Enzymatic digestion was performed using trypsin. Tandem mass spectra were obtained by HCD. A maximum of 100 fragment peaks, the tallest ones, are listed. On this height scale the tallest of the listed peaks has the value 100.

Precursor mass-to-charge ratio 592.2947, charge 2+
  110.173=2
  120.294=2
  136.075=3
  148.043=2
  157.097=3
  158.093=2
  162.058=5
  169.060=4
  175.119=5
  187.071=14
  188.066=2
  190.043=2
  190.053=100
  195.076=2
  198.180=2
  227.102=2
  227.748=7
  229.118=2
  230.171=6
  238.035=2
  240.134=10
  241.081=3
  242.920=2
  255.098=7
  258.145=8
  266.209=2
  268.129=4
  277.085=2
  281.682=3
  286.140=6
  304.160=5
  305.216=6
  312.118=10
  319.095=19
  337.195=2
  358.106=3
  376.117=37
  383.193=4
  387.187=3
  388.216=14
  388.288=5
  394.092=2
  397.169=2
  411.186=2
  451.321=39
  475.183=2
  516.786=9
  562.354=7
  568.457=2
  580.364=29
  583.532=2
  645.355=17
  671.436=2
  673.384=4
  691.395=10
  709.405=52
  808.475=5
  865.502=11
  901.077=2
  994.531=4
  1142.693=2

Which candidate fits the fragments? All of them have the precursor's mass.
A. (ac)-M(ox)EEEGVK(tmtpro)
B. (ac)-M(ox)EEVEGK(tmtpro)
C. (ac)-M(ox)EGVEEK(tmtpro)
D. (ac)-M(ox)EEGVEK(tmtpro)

C - (ac)-M(ox)EGVEEK(tmtpro).

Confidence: 0.99
Ions assigned:
* 451.32 = y1
* 580.36 = y2
* 709.41 = y3
* 808.48 = y4
* 865.50 = y5
* 994.53 = y6
* 190.05 = b1
* 319.10 = b2
* 376.12 = b3
* 475.18 = b4
* 562.35 = y2-18
* 691.40 = y3-18
* 255.10 = b2-64
* 312.12 = b3-64
* 358.11 = b3-18
* 411.19 = b4-64
* 162.06 = a1
* 157.10 = internal GV
* 169.06 = internal EG-18
* 187.07 = internal EG
* 229.12 = internal VE
* 268.13 = internal EGV-18
* 286.14 = internal EGV
* 305.22 = tag ion